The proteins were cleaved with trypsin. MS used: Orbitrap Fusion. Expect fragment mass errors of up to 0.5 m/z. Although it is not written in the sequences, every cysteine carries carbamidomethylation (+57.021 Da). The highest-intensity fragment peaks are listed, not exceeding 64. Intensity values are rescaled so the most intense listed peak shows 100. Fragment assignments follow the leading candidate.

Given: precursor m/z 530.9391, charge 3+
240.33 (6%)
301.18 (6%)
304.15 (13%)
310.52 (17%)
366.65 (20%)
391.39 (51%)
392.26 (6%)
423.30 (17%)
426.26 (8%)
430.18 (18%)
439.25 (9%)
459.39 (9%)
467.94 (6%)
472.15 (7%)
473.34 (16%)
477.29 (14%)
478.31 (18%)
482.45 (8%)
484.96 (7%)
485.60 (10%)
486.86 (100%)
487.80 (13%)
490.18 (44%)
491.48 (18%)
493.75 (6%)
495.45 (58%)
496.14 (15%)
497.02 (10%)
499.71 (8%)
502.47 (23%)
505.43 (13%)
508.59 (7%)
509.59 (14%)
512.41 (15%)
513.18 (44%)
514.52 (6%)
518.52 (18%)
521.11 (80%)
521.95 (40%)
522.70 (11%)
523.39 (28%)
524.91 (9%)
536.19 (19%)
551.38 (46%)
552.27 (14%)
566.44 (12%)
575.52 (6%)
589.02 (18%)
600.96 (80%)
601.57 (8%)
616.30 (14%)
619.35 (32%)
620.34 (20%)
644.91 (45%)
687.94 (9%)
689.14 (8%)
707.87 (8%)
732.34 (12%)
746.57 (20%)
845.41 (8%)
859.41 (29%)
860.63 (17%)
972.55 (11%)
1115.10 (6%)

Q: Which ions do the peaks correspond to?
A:
y2: 304.15
y3: 391.39
y4: 490.18
y5: 619.35
y6: 732.34
y6²⁺: 366.65
y7: 845.41
y7²⁺: 423.30
b4: 536.19
b7: 859.41
b7²⁺: 430.18
b8: 972.55
b8²⁺: 486.86
b9²⁺: 551.38
b10²⁺: 600.96
y4-H2O: 472.15
y4-NH3: 473.34
b5-NH3: 616.30
y3+i: 392.26

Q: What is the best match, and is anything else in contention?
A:
1) NEEYPLLIEVSER 0.99